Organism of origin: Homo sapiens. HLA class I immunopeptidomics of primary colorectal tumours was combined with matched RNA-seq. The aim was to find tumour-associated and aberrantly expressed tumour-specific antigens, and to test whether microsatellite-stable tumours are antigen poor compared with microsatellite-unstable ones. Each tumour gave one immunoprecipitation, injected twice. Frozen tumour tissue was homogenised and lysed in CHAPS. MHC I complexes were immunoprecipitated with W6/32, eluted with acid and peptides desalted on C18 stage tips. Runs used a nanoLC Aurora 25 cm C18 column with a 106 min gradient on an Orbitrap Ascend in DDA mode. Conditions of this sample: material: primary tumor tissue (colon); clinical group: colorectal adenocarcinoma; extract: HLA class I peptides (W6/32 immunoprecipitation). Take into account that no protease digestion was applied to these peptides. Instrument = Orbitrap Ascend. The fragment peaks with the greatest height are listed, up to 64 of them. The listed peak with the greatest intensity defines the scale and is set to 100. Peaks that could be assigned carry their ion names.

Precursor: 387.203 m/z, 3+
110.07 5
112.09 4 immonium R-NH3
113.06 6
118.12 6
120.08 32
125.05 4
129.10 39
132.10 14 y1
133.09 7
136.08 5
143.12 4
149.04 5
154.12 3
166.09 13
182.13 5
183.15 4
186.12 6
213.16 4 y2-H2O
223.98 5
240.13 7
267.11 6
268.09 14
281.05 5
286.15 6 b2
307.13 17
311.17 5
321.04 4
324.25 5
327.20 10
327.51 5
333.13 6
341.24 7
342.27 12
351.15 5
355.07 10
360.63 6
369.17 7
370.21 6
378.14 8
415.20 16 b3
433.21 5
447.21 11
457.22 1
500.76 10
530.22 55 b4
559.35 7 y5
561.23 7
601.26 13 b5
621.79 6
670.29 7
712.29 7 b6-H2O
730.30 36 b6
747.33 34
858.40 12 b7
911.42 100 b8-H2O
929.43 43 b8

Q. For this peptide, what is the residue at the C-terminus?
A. Leucine or isoleucine (L/I)

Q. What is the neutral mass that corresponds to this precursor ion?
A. 1158.587 Da, which is the difference m/z − 1.00728 multiplied by 3.

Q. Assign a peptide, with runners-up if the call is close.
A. REEDAEKAVI
Conf.: confident, 99%

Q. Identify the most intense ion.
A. It is b8-H2O at m/z 911.42: the first 8 residues (REEDAEKA), charge 1+ after loss of water.

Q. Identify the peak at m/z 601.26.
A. The m/z 601.26 peak is b5, meaning the first 5 residues (REEDA), charge 1+.

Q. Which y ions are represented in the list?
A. y1 and y5.